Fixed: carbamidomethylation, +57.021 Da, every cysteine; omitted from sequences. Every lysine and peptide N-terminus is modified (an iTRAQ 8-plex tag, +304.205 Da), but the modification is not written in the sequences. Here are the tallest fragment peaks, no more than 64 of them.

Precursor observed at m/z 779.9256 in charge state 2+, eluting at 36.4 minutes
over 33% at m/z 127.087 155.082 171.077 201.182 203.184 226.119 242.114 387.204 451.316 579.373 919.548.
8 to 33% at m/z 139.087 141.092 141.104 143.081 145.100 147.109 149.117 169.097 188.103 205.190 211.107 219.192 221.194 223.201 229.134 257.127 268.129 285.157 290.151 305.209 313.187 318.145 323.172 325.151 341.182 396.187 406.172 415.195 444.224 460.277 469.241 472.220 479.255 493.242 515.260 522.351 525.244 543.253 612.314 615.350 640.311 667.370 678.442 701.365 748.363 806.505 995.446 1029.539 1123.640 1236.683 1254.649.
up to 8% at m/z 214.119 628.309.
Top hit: unassigned
Neutral mass: 1557.837 Da

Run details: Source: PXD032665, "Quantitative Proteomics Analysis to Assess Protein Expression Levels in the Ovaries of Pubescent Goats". The sample was prepared from Capra hircus. Conditions of this sample: strain: Anhui white goat; material: ovary; itraq mix: prepubertal and pubertal ovaries. Protease: trypsin. These spectra were measured on Q Exactive HF.